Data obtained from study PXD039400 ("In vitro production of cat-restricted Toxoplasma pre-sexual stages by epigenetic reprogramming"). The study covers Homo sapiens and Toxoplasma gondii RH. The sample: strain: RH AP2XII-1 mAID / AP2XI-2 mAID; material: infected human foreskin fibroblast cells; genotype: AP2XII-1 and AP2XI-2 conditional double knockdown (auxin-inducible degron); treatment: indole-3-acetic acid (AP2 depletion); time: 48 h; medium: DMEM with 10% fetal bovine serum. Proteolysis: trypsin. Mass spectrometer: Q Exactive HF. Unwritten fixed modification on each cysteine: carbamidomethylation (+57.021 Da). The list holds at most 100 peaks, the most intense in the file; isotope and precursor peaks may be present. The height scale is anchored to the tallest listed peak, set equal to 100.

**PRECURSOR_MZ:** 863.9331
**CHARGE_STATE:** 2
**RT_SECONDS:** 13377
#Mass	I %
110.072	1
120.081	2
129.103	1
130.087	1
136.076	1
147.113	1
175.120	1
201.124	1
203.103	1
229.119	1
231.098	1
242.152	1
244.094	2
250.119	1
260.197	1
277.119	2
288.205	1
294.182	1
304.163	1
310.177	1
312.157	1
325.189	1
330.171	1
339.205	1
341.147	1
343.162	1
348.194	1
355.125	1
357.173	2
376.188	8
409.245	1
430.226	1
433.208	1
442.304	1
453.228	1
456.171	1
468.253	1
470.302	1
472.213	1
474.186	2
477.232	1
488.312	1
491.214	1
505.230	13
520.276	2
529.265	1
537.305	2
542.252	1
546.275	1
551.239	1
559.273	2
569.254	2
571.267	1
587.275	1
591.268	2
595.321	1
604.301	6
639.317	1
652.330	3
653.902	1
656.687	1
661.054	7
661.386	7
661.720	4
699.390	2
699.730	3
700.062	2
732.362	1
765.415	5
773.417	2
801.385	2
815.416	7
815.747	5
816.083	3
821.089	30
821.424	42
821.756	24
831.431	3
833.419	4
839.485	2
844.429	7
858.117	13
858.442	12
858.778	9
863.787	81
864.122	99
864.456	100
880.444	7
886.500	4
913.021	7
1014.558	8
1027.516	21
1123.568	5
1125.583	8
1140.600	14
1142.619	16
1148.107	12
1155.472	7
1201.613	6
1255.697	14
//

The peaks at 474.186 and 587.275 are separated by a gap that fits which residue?
The difference is 113.089, which corresponds to leucine or isoleucine (L/I), residue mass 113.084.

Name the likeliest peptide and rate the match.
- TEQDLLFDIDQVYK 99%

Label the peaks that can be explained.
120.081 -> F immonium, 129.103 -> y1-H2O, 130.087 -> y1-NH3, 136.076 -> Y immonium, 147.113 -> y1, 203.103 -> a2, 231.098 -> b2, 310.177 -> y2, 341.147 -> b3-H2O, 409.245 -> y3, 456.171 -> b4-H2O, 474.186 -> b4, 520.276 -> y4-NH3, 537.305 -> y4, 559.273 -> a5, 569.254 -> b5-H2O, 587.275 -> b5, 652.330 -> y5, 765.415 -> y6, 880.444 -> y7, 1027.516 -> y8, 1123.568 -> y9-NH3, 1140.600 -> y9
Probably co-isolated: KDLLLQQLNLLEER, 2+, precursor 863.00. Ions: 175.120 -> y1, 304.163 -> y2, 433.208 -> y3, 470.302 -> b4, 773.417 -> y6, 886.500 -> y7, 1014.558 -> y8, 1142.619 -> y9, 1255.697 -> y10